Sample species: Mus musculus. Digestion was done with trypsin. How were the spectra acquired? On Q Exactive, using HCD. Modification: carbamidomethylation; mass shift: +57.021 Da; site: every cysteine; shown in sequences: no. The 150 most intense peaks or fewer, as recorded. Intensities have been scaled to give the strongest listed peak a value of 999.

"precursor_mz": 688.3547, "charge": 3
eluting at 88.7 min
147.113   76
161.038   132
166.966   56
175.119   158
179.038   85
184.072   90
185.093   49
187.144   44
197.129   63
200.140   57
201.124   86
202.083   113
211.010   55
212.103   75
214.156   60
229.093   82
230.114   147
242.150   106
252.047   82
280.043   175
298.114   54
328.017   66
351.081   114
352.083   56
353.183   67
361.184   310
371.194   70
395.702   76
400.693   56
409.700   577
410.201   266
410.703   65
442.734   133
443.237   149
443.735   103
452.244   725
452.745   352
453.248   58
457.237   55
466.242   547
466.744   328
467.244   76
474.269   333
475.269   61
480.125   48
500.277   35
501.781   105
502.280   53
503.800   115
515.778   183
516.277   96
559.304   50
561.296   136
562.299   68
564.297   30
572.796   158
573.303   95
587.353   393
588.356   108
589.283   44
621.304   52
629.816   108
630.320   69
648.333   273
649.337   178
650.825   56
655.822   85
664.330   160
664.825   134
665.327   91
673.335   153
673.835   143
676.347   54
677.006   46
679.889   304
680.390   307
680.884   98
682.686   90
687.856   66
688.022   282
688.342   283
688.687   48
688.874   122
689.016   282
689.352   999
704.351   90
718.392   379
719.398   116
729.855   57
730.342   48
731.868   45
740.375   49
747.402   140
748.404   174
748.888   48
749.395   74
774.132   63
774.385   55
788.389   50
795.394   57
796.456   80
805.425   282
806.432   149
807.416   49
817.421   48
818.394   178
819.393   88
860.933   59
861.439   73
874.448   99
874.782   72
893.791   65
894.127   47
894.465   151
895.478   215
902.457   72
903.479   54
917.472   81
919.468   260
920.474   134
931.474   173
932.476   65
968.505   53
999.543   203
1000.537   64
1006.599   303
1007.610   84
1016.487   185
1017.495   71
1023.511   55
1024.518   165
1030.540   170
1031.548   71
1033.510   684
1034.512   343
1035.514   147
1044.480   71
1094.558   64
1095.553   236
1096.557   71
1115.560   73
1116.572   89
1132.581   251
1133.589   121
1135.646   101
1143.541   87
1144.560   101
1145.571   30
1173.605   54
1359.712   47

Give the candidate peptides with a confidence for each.
GATLSHHNIVNNSMLIGQ(deam)R 0.95

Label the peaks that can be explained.
y1 175.119, internal-NS-H2O 184.072, internal-LS 201.124, internal-NS 202.083, b3-H2O 212.103, internal-NN 229.093, b3 230.114, y3 361.184, b8-H2O²⁺ 400.693, b8²⁺ 409.700, b8²⁺+i 410.201, b8²⁺+2i 410.703, y4-NH3 457.237, b9²⁺ 466.242, b9²⁺+i 466.744, b9²⁺+2i 467.244, y4 474.269, y4+i 475.269, b10²⁺ 515.778, b10²⁺+i 516.277, b11²⁺ 572.796, y5 587.353, y5+i 588.356, b12-NH3²⁺ 621.304, b12²⁺ 629.816, b12²⁺+i 630.320, b13-H2O²⁺ 664.330, b13-H2O²⁺+i 664.825, b13-H2O²⁺+2i 665.327, b13²⁺ 673.335, b13²⁺+i 673.835, parent-NH3³⁺ 682.686, b7 704.351, y6 718.392, y6+i 719.398, b14-H2O²⁺ 729.855, b14-NH3²⁺ 730.342, y13-NH3²⁺ 740.375, y13²⁺ 748.888, y13²⁺+i 749.395, b15²⁺ 795.394, y7 805.425, y7+i 806.432, y14²⁺ 817.421, b8 818.394, b8+i 819.393, y15²⁺ 860.933, y15²⁺+i 861.439, a9 903.479, y16²⁺ 917.472, y8 919.468, y8+i 920.474, b9 931.474, b9+i 932.476, y9-NH3 1016.487, y9-NH3+i 1017.495, b10 1030.540, b10+i 1031.548, y9 1033.510, y9+i 1034.512, y9+2i 1035.514, y10-NH3 1115.560, y10-NH3+i 1116.572, y10 1132.581, y10+i 1133.589, y12 1359.712